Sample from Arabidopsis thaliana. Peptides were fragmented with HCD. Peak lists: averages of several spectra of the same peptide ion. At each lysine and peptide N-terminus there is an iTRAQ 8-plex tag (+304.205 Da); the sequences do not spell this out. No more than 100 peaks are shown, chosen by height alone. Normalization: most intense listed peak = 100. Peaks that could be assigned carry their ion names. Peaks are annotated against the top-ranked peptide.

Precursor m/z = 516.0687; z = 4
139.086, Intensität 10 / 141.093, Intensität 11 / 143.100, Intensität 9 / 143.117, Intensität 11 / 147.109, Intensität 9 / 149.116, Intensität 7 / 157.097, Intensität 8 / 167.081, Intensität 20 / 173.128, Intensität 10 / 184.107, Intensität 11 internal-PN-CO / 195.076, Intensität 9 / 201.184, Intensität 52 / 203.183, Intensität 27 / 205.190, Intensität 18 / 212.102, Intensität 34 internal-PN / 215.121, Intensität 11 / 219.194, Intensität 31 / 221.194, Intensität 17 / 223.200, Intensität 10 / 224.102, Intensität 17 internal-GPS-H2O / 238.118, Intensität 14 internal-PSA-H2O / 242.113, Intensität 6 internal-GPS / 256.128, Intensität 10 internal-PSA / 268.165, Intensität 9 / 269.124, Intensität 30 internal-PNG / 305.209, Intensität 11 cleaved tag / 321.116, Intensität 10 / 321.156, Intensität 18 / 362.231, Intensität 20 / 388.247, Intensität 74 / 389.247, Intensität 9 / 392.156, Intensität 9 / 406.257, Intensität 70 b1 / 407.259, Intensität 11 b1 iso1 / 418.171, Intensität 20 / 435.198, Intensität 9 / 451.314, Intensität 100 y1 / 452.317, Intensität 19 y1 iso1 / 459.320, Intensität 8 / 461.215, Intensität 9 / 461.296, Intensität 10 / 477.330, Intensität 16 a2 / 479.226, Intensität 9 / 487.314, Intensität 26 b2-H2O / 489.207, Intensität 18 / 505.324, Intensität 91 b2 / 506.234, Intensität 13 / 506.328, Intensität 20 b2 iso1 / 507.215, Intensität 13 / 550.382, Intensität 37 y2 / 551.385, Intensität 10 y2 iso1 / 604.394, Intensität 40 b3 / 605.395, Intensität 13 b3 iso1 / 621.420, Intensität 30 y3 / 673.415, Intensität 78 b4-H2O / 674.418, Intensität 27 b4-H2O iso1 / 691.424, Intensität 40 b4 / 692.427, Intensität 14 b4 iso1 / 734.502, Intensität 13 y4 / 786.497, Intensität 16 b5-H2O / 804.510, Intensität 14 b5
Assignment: TVVSIPNGPSALAVK
Confidence in the match: firm, 99%
Runners-up: none
Theoretical neutral mass: 2060.2455 Da
Explained intensity: 61%
Order not fixed by the main ion series: P6-A11